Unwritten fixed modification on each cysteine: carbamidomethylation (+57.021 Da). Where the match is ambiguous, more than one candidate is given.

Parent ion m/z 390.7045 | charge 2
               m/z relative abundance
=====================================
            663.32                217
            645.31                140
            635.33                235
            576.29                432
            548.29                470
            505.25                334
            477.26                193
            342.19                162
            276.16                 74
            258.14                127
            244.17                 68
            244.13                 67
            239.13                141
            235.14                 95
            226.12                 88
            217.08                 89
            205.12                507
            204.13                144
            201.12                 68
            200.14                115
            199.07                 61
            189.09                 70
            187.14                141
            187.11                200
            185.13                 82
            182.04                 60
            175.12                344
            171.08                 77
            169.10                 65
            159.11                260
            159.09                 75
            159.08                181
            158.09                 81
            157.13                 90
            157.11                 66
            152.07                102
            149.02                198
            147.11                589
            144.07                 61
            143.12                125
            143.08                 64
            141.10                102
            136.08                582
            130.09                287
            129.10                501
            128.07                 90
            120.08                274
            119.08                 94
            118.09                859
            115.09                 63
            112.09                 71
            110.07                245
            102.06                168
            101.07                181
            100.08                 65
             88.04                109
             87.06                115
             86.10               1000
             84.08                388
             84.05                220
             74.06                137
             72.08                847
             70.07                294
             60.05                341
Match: RQGYASV
Certainty: probable, 95%
Close rivals: none found
PTMs: none
Molecular formula: C33H53N11O11
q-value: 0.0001
Protein: LAMP family protein lmp-1 (lmp-1, Q11117)
Protein positions: 231-237
Organism: Caenorhabditis elegans
Residues whose order the peaks leave open: R1-G3
Fragment matches:
60.05 → imm S
72.08 → imm V
84.05 → imm Q-NH3
100.08 → y1-H2O
101.07 → imm Q
112.09 → imm R-NH3
118.09 → y1
136.08 → imm Y
187.11 → y2-H2O
205.12 → y2
258.14 → y3-H2O
276.16 → y3
342.19 → b3
477.26 → a4
505.25 → b4
548.29 → a5
576.29 → b5
635.33 → a6
645.31 → b6-H2O
663.32 → b6

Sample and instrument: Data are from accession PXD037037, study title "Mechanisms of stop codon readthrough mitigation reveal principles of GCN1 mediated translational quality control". Species listed for the study: Caenorhabditis elegans and Homo sapiens. The study examines how metazoan cells clear proteins made by stop codon readthrough into the 3′UTR, involving the BAG6 chaperone complex and the ribosome collision sensor GCN1. Proteomics covers affinity pull-downs (GFP-Trap interactome and mRNA pull-down of a YFP reporter) from C. elegans and samples from human HEK293 cells. Proteins were digested with trypsin. MS2 spectra: HCD, acquired on Q Exactive HF.